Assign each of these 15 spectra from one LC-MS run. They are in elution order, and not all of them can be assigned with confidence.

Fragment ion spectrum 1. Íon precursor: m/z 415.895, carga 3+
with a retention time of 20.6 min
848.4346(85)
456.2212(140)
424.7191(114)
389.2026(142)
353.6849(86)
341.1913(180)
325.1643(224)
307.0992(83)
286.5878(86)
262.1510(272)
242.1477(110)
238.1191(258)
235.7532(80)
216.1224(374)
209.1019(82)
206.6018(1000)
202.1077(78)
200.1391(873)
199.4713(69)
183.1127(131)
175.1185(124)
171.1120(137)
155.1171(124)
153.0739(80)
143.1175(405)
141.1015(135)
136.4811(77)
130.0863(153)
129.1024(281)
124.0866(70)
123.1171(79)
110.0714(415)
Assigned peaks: [(200.1391, "a2"), (110.0714, "H immonium"), (129.1024, "y1-H2O"), (341.1913, "y3"), (130.0863, "y1-NH3"), (389.2026, "y7 2+"), (456.2212, "y4"), (424.7191, "y8 2+"), (242.1477, "GIA internal"), (353.6849, "y6 2+"), (848.4346, "y8")]
Proposed peptides:
#1 NIGIAAHIDHGK [highly likely]
Theoretical neutral mass: 1244.6626 Da; Protein's organism: Pyrococcus furiosus

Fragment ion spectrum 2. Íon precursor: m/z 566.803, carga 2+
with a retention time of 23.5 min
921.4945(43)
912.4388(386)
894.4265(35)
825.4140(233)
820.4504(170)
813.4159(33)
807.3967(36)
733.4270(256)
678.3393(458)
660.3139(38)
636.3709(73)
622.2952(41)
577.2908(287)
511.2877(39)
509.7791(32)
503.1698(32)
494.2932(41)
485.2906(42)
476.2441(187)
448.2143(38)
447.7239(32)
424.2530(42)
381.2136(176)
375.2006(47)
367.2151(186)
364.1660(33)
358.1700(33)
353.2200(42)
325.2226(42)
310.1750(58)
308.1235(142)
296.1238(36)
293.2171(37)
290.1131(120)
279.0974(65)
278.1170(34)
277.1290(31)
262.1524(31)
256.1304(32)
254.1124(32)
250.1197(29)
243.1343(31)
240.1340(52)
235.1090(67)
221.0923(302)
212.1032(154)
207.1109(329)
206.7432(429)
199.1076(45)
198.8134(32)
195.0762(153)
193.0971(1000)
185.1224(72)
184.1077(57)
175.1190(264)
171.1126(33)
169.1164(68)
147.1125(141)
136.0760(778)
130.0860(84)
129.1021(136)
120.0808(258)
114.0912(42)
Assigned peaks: [(136.0760, "Y immonium"), (733.4270, "y7"), (367.2151, "y7 2+"), (381.2136, "y3"), (820.4504, "y8"), (212.1032, "b2"), (195.0762, "b2-NH3"), (147.1125, "y1"), (129.1021, "y1-H2O"), (130.0860, "y1-NH3"), (636.3709, "y6"), (310.1750, "y2"), (184.1077, "a2"), (240.1340, "PAA internal"), (921.4945, "y9"), (353.2200, "PAAI internal"), (424.2530, "PAAIA internal"), (494.2932, "y4"), (622.2952, "b7-NH3"), (296.1238, "b3-NH3"), (256.1304, "SPA internal"), (509.7791, "y10 2+")]
Proposed peptides:
#1 NPTSPAAIAYK [almost certain]
Theoretical neutral mass: 1131.5924 Da

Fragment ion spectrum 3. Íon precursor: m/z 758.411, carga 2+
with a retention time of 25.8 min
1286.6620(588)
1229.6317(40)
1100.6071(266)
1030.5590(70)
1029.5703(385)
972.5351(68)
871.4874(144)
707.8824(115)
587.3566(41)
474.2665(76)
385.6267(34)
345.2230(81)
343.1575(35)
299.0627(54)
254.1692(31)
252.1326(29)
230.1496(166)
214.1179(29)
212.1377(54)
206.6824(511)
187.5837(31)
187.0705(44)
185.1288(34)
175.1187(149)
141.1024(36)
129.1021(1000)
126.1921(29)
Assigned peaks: [(1286.6620, "y13"), (1029.5703, "y10"), (1100.6071, "y11"), (230.1496, "b2"), (175.1187, "y1"), (871.4874, "y8"), (707.8824, "y14 2+"), (345.2230, "y3"), (474.2665, "y4"), (972.5351, "y9"), (212.1377, "b2-H2O"), (187.0705, "GE internal"), (587.3566, "y5"), (1229.6317, "y12"), (343.1575, "b8-NH3 2+")]
Proposed peptides:
#1 TKGEAGTGNIIEAVR [almost certain]
Theoretical neutral mass: 1514.8053 Da; Protein's organism: Pyrococcus furiosus

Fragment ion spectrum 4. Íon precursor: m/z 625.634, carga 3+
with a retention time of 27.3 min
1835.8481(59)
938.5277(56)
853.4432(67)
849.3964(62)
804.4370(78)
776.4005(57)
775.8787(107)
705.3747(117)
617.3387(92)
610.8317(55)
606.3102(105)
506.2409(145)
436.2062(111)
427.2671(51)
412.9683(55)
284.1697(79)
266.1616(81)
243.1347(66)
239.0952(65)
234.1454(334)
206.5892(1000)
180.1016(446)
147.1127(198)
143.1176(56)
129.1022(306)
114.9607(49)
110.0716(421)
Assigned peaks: [(234.1454, "y2"), (129.1022, "y1-H2O"), (147.1127, "y1"), (705.3747, "y7"), (436.2062, "y4"), (606.3102, "y6"), (804.4370, "y8")]
Proposed peptides:
#1 IM[Oxidation]SEDFGM[Oxidation]KVVAVSDSK [highly likely]
Theoretical neutral mass: 1873.8802 Da; Protein's organism: Pyrococcus furiosus

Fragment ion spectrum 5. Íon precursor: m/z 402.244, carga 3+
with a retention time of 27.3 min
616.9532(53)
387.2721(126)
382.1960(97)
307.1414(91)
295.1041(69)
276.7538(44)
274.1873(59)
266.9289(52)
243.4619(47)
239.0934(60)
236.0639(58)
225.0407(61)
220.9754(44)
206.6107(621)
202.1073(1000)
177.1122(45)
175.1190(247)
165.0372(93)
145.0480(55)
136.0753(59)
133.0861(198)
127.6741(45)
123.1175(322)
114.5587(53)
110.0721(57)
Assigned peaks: [(175.1190, "y1"), (387.2721, "y3"), (274.1873, "y2"), (110.0721, "H immonium")]
Proposed peptides:
#1 HKPLDNLLVR [highly likely]
Theoretical neutral mass: 1203.7088 Da

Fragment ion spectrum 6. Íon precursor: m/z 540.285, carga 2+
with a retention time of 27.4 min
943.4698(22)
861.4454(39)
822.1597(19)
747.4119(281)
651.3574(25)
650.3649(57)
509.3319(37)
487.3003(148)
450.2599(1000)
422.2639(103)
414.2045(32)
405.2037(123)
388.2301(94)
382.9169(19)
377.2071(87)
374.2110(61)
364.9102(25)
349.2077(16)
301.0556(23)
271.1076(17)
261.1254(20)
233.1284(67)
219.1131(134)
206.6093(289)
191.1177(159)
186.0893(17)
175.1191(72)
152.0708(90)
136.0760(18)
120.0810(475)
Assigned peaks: [(120.0810, "F immonium"), (747.4119, "y7"), (191.1177, "a2"), (487.3003, "y5"), (219.1131, "b2"), (388.2301, "y4"), (175.1191, "y1"), (233.1284, "PY-CO internal"), (374.2110, "y7 2+"), (650.3649, "y6"), (261.1254, "PY internal"), (136.0760, "Y immonium"), (186.0893, "AN internal")]
Proposed peptides:
#1 FANPYVAAAR [almost certain]
Theoretical neutral mass: 1078.5560 Da; Protein's organism: Pyrococcus furiosus

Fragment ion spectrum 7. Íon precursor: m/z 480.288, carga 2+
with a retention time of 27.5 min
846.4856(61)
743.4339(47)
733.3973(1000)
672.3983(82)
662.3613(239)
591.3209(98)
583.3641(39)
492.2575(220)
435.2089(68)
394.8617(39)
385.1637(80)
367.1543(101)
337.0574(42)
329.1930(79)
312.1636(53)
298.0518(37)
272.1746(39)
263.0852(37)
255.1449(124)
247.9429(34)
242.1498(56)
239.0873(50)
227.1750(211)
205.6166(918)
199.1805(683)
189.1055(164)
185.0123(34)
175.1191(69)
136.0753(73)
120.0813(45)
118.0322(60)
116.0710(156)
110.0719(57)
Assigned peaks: [(733.3973, "y7"), (199.1805, "a2"), (662.3613, "y6"), (492.2575, "y4"), (227.1750, "b2"), (255.1449, "y2-NH3"), (591.3209, "y5"), (329.1930, "y3"), (136.0753, "Y immonium"), (175.1191, "y1"), (846.4856, "y8"), (242.1498, "AAV internal"), (312.1636, "y3-NH3"), (272.1746, "y2")]
Proposed peptides:
#1 IIAAVYGPR [almost certain]
Theoretical neutral mass: 958.5600 Da; Protein's organism: Pyrococcus furiosus

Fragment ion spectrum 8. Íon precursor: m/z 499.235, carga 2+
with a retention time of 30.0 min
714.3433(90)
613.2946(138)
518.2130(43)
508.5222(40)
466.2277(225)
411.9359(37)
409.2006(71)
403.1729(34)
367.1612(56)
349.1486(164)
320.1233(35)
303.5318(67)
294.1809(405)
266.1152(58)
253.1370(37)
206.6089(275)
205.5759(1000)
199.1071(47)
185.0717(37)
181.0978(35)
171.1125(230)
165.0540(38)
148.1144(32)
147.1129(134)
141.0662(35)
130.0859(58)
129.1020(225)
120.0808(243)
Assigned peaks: [(294.1809, "y2"), (120.0808, "F immonium"), (466.2277, "y4"), (129.1020, "y1-H2O"), (613.2946, "y5"), (147.1129, "y1"), (714.3433, "y6"), (409.2006, "y3"), (130.0859, "y1-NH3"), (266.1152, "b3-H2O"), (367.1612, "b4-H2O"), (320.1233, "FGD internal"), (148.1144, "y1 13C")]
Proposed peptides:
#1 EGPTFGDFK [almost certain]
Theoretical neutral mass: 996.4553 Da

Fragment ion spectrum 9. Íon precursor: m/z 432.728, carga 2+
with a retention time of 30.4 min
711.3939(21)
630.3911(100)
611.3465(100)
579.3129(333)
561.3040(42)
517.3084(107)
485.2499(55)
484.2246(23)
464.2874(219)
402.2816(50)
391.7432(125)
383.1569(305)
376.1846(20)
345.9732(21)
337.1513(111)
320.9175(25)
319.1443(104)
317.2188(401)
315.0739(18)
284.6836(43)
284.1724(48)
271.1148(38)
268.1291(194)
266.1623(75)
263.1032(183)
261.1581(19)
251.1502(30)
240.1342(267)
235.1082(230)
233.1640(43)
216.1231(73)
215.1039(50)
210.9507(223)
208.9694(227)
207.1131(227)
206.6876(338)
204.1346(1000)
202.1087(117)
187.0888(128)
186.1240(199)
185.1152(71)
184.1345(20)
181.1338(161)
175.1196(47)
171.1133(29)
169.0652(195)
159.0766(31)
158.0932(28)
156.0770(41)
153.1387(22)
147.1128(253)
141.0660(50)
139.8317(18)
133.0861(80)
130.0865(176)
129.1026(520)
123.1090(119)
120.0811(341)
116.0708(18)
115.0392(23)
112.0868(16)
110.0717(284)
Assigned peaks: [(204.1346, "y2"), (129.1026, "y1-H2O"), (317.2188, "y3"), (120.0811, "F immonium"), (579.3129, "y5"), (383.1569, "b4-H2O"), (147.1128, "y1"), (464.2874, "y4"), (186.1240, "y2-H2O"), (268.1291, "b3-H2O"), (130.0865, "y1-NH3"), (561.3040, "y5-H2O"), (159.0766, "a2"), (376.1846, "DFL internal")]
Proposed peptides:
#1 EGVDFLGK [almost certain]
Theoretical neutral mass: 863.4389 Da; Protein's organism: Pyrococcus furiosus

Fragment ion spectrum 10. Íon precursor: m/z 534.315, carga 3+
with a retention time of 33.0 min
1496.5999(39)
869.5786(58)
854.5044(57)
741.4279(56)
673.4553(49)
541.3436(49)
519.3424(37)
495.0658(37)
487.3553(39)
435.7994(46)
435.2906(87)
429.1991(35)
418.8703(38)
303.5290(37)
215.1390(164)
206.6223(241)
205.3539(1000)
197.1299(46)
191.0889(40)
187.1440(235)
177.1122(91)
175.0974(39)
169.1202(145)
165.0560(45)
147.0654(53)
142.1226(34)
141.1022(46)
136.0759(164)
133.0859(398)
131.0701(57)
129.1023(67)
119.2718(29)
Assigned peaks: [(187.1440, "a2"), (136.0759, "Y immonium"), (215.1390, "b2"), (435.2906, "y8 2+"), (129.1023, "y1-H2O"), (869.5786, "y8"), (673.4553, "y6"), (197.1299, "b2-H2O"), (487.3553, "y4"), (519.3424, "y10 2+")]
Proposed peptides:
#1 LTYGEPAPVSVIVKK [highly likely]
Theoretical neutral mass: 1599.9236 Da; Protein's organism: Pyrococcus furiosus

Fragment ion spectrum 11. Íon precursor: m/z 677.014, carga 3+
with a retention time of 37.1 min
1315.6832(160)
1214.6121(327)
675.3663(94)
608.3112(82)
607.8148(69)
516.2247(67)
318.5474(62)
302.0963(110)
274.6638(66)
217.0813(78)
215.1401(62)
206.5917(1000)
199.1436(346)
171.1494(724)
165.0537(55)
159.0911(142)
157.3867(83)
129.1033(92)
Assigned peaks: [(171.1494, "a2"), (199.1436, "b2"), (1214.6121, "y11"), (302.0963, "DGE internal"), (675.3663, "y6"), (129.1033, "y1-H2O"), (608.3112, "y11 2+ 13C"), (217.0813, "TD internal"), (607.8148, "y11 2+"), (215.1401, "IT internal")]
Proposed peptides:
#1 VVTDGEITPEEALEEAAKK [about even]

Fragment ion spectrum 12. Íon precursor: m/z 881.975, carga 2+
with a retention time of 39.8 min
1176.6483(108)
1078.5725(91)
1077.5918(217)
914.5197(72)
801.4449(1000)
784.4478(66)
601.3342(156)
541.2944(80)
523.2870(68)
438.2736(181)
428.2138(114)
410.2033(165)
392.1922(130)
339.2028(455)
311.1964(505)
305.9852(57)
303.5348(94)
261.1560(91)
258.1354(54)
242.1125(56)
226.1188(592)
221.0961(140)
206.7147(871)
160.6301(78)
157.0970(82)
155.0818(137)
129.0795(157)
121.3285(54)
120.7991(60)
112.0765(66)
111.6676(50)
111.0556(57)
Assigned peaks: [(801.4449, "y8"), (226.1188, "PGA internal"), (339.2028, "PGAI internal"), (1077.5918, "y10"), (438.2736, "PGAIV internal"), (410.2033, "b5-CH4SO"), (601.3342, "PGAIVY internal"), (221.0961, "a2"), (428.2138, "PGSSV internal"), (1176.6483, "y11"), (261.1560, "y2"), (541.2944, "PGSSVI internal"), (914.5197, "y9"), (523.2870, "b6-CH4SO"), (242.1125, "PGS internal")]
Proposed peptides:
#1 M[Oxidation]TPGAIVYIPGSSVINK [highly likely]
Theoretical neutral mass: 1761.9335 Da; Protein's organism: Pyrococcus furiosus

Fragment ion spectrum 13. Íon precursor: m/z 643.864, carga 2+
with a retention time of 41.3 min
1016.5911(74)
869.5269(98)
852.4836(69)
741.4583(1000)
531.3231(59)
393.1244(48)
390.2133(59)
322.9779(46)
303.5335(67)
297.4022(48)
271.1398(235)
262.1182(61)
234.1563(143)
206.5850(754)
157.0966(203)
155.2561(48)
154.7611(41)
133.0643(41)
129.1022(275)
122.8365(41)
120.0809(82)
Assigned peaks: [(741.4583, "y7"), (129.1022, "a2"), (271.1398, "b3"), (157.0966, "b2"), (869.5269, "y8"), (120.0809, "F immonium"), (1016.5911, "y9"), (852.4836, "y8-NH3"), (262.1182, "NF internal"), (531.3231, "y5")]
Proposed peptides:
#1 GVNFQPISLVGR [highly likely]
Theoretical neutral mass: 1285.7143 Da; Protein's organism: Pyrococcus furiosus

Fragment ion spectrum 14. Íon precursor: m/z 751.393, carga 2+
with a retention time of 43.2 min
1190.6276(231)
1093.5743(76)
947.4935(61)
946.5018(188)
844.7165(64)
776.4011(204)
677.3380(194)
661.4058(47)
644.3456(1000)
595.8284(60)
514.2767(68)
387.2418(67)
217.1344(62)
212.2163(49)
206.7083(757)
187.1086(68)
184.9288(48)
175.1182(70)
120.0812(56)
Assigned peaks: [(644.3456, "y12 2+"), (1190.6276, "y11"), (776.4011, "y7"), (677.3380, "y6"), (946.5018, "y9"), (1093.5743, "y10"), (175.1182, "y1"), (187.1086, "a2"), (514.2767, "y5"), (595.8284, "y11 2+"), (120.0812, "F immonium")]
Proposed peptides:
#1 DVPPFGLVYGNPAR [almost certain]
Theoretical neutral mass: 1500.7725 Da; Protein's organism: Pyrococcus furiosus

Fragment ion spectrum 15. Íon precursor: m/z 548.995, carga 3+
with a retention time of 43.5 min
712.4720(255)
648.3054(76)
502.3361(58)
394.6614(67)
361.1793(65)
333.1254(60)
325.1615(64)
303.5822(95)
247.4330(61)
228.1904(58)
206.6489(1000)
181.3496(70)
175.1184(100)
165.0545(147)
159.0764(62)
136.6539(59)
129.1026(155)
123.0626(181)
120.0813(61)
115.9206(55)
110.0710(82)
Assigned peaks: [(712.4720, "y6"), (175.1184, "y1"), (502.3361, "y4")]
Proposed peptides:
#1 KVSEYLNVPLTIIR [about even]

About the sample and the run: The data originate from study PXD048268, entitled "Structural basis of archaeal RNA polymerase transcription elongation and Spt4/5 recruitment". The specimen is from Pyrococcus furiosus. Protein cleavage by trypsin. MS instrument: Q Exactive HF.